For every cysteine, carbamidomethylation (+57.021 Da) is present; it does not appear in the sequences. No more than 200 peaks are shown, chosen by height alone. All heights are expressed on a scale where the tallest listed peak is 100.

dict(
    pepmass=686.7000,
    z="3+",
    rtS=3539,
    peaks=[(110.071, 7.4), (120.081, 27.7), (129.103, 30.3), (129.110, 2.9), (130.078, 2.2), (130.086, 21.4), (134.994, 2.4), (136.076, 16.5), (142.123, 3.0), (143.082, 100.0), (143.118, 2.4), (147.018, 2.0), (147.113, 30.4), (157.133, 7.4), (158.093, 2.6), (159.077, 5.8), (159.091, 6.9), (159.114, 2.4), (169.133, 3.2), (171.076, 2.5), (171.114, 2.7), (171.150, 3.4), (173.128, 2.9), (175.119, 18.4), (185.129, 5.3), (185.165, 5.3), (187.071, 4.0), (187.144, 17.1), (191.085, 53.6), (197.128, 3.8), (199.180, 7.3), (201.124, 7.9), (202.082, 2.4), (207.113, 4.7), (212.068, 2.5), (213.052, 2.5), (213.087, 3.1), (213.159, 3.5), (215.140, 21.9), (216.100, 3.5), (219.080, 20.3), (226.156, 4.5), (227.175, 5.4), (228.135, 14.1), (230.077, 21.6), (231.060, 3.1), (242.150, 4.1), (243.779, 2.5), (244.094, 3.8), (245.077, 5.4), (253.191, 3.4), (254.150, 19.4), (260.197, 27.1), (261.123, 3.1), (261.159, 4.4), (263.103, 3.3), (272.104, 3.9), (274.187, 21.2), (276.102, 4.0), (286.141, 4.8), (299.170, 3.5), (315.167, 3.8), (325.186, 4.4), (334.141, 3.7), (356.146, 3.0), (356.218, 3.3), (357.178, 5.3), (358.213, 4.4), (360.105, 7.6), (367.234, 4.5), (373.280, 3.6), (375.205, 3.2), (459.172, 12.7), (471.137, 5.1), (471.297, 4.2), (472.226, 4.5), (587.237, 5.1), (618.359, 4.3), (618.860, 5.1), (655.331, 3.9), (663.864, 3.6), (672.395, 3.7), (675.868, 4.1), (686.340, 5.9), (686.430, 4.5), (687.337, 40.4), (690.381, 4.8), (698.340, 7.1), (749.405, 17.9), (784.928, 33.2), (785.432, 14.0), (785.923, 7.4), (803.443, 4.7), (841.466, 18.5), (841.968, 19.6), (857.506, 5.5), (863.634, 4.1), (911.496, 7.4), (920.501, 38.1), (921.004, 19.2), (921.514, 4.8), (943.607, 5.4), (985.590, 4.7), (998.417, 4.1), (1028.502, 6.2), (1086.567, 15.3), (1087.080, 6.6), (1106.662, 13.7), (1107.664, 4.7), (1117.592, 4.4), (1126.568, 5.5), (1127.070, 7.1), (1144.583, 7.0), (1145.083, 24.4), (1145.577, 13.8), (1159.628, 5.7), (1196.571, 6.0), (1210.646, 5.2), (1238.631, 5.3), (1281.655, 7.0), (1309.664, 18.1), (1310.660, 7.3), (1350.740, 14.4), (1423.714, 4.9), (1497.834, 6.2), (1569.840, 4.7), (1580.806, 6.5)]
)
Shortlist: {"SMGTLAFDEYGRPFLIIK": 0.90}
Molecular formula: C96H148N22O26S | Precursor error: +6.1 ppm | Backbone bonds with an ion: 12 of 17 | From protein: T-complex protein 1 subunit epsilon (CCT5, P48643) | Measured neutral mass: 2057.078 Da | Residues the ladder does not order: S1-M2, G11-L15
Fragment ions:
147.113	y1
260.197	y2
373.280	y3
187.144	y3++
943.607	y8
1106.662	y9
618.359	y10++
1350.740	y11
675.868	y11++
749.405	y12++
784.928	y13++
841.466	y14++
920.501	y16++
219.080	b2
276.102	b3
129.103	y1-H2O
130.086	y1-NH3
911.496	y16-H2O++
472.226	b5-H2O
191.085	a2
334.141	internal-AFD
358.213	internal-PFL
471.297	internal-PFLI
120.081	imm F
136.076	imm Y
618.860	y10++ isotope
785.432	y13++ isotope
841.968	y14++ isotope
921.004	y16++ isotope
921.514	y16++ 2nd isotope
1107.664	y9 isotope

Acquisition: The sample under study is from Homo sapiens. The spectra were recorded with HCD fragmentation.